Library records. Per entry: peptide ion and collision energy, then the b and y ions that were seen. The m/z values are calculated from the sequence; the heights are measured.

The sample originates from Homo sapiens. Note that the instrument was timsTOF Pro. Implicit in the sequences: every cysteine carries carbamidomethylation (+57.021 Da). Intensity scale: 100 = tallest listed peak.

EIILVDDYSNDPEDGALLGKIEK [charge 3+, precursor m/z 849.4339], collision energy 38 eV
243.1339 : 73% (b2)
356.2180 : 44% (b3)
469.3021 : 36% (b4)
568.3705 : 54% (b5)
574.3559 : 43% (y5)
635.3561 : 21% (y12^2)
687.4399 : 39% (y6)
692.8696 : 74% (y13^2)
798.4244 : 19% (b7)
800.5240 : 47% (y7)
874.9387 : 46% (y16^2)
928.5826 : 33% (y9)
932.4521 : 79% (y17^2)
989.9656 : 100% (y18^2)
1039.4999 : 41% (y19^2)
1048.5198 : 58% (b9)
1096.0419 : 34% (y20^2)
1152.5839 : 69% (y21^2)
1172.6521 : 26% (y11)
1269.7048 : 22% (y12)
1384.7318 : 19% (y13)

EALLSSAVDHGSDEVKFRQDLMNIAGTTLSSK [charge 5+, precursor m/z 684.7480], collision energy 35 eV
434.2609 : 58% (y4)
496.2746 : 77% (y10^2)
514.2871 : 81% (b5)
535.3086 : 98% (y5)
636.3563 : 40% (y6)
693.3777 : 91% (y7)
764.4149 : 68% (y8)
771.4247 : 100% (b8)
877.4989 : 45% (y9)
893.4363 : 8% (b17^2)
1035.5161 : 21% (b19^2)
1093.0297 : 50% (b20^2)
1149.5717 : 43% (b21^2)

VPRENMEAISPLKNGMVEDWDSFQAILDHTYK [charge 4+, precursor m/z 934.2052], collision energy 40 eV
428.7027 : 59% (b7^2)
464.2213 : 84% (b8^2)
618.3246 : 83% (y10^2)
719.3541 : 52% (y12^2)
776.3937 : 48% (y6)
812.3937 : 70% (y13^2)
818.9274 : 7% (b15^2)
884.4476 : 57% (b16^2)
927.4353 : 46% (b8)
933.9819 : 100% (b17^2)
934.4285 : 95% (y15^2)
960.5149 : 46% (y8)
998.5032 : 36% (b18^2)
1040.5193 : 29% (b9)
1056.0166 : 31% (b19^2)
1127.5514 : 33% (b10)
1304.1310 : 64% (y22^2)
1437.7009 : 31% (y12)

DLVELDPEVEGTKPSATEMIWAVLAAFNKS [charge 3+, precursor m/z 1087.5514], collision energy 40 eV
328.1867 : 76% (b3)
348.1877 : 84% (y3)
457.2293 : 100% (b4)
495.2562 : 74% (y4)
570.3134 : 45% (b5)
637.3304 : 31% (y6)
685.3403 : 65% (b6)
750.4145 : 69% (y7)
826.4293 : 40% (y15^2)
849.4828 : 34% (y8)
920.5200 : 55% (y9)
1010.5041 : 47% (b9)
1256.1198 : 66% (b23^2)
1425.7108 : 61% (b13)

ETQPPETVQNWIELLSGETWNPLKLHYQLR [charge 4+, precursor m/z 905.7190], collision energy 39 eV
359.1561 : 31% (b3)
456.2089 : 37% (b4)
579.3250 : 14% (y4)
584.3535 : 44% (y9^2)
641.3749 : 32% (y10^2)
682.3043 : 30% (b6)
716.3839 : 43% (y5)
734.4146 : 48% (y11^2)
783.3519 : 38% (b7)
784.9384 : 59% (y12^2)
829.4679 : 15% (y6)
849.4597 : 55% (y13^2)
877.9705 : 100% (y14^2)
882.4203 : 43% (b8)
921.4865 : 61% (y15^2)
978.0285 : 41% (y16^2)
1010.4789 : 26% (b9)
1034.5706 : 70% (y17^2)
1070.6470 : 26% (y8)
1099.0918 : 86% (y18^2)
1124.5219 : 39% (b10)
1155.6339 : 32% (y19^2)
1167.6997 : 14% (y9)
1248.6736 : 13% (y20^2)
1281.7427 : 20% (y10)
1305.6949 : 37% (y21^2)
1310.6012 : 25% (b11)
1423.6852 : 13% (b12)
1467.8219 : 39% (y11)
1666.8330 : 28% (b28^2)

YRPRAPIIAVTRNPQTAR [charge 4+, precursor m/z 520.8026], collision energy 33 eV
347.2037 : 36% (y3)
472.2570 : 73% (y8^2)
475.2623 : 81% (y4)
484.2954 : 93% (b8^2)
519.8140 : 67% (b9^2)
521.7913 : 85% (y9^2)
557.3098 : 100% (y10^2)
569.3482 : 77% (b10^2)
572.3151 : 51% (y5)
573.3256 : 74% (b4)
613.8518 : 37% (y11^2)
619.8721 : 73% (b11^2)
670.3939 : 69% (y12^2)
686.3580 : 32% (y6)
718.9202 : 46% (y13^2)
754.9440 : 49% (b13^2)
1137.6891 : 21% (b10)
1238.7368 : 18% (b11)

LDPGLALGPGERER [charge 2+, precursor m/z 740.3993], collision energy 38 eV
460.2627 : 67% (y3)
496.2766 : 88% (b5)
680.3978 : 100% (b7)
737.4192 : 88% (b8)
743.3795 : 70% (y6)
800.4009 : 46% (y7)
913.4850 : 44% (y8)
1176.6372 : 77% (b12)

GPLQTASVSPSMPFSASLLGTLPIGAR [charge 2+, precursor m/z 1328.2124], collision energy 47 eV
497.2718 : 35% (b5)
513.3143 : 75% (y5)
626.3984 : 74% (y6)
655.3409 : 39% (b7)
754.4094 : 57% (b8)
784.4676 : 53% (y8)
841.4414 : 35% (b9)
897.5516 : 54% (y9)
1025.5262 : 41% (b11)
1097.6677 : 85% (y11)
1156.5667 : 63% (b12)
1253.6195 : 100% (b13)
1499.8580 : 89% (y15)

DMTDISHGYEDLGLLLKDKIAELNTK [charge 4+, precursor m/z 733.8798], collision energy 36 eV
247.0747 : 38% (b2)
248.1605 : 67% (y2)
362.2034 : 70% (y3)
475.2875 : 58% (y4)
576.2334 : 45% (b5)
632.7430 : 95% (b11^2)
636.8797 : 85% (y11^2)
675.3672 : 52% (y6)
693.4218 : 78% (y12^2)
774.3378 : 42% (b14^2)
778.4745 : 60% (y14^2)
788.4512 : 16% (y7)
800.3243 : 43% (b7)
857.3458 : 32% (b8)
892.5300 : 100% (y16^2)
916.5462 : 38% (y8)
957.0513 : 40% (y17^2)
1008.9828 : 7% (b18^2)
1020.4091 : 75% (b9)
1031.5731 : 51% (y9)
1067.0938 : 18% (y19^2)
1149.4517 : 32% (b10)
1159.6681 : 25% (y10)
1272.7522 : 50% (y11)
1434.5842 : 8% (b13)

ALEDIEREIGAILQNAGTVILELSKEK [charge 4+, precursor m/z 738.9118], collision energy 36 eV
429.1980 : 76% (b4)
491.2824 : 39% (y4)
535.2798 : 100% (b9^2)
563.7906 : 82% (b10^2)
701.4010 : 67% (y13^2)
733.4091 : 17% (y6)
821.9724 : 49% (y15^2)
846.4931 : 36% (y7)
878.5144 : 60% (y16^2)
997.5313 : 6% (b19^2)
1126.5739 : 8% (b10)
1197.6110 : 34% (b11)
1216.7147 : 20% (y11)

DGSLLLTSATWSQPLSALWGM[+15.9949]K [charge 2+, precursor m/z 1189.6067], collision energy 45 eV
260.0877 : 64% (b3)
351.1697 : 68% (y3)
373.1718 : 67% (b4)
537.2490 : 86% (y4)
599.3399 : 41% (b6)
650.3331 : 79% (y5)
700.3876 : 84% (b7)
721.3702 : 84% (y6)
787.4196 : 94% (b8)
808.4022 : 65% (y7)
858.4567 : 16% (b9)
921.4863 : 46% (y8)
959.5044 : 29% (b10)
1018.5390 : 100% (y9)
1145.5837 : 38% (b11)
1146.5975 : 67% (y10)
1232.6157 : 17% (b12)
1233.6296 : 96% (y11)
1520.7566 : 56% (y13)
1678.8258 : 38% (y15)

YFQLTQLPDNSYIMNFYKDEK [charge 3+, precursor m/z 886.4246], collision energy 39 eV
311.1390 : 55% (b2)
391.1823 : 44% (y3)
439.1976 : 47% (b3)
519.2773 : 24% (y4)
552.2817 : 52% (b4)
682.3406 : 66% (y5)
882.4009 : 70% (y14^2)
894.4720 : 58% (b7)
938.9429 : 82% (y15^2)
943.4520 : 49% (y7)
1053.4961 : 66% (y17^2)
1074.4924 : 35% (y8)
1110.0381 : 100% (y18^2)
1174.0674 : 90% (y19^2)
1187.5765 : 15% (y9)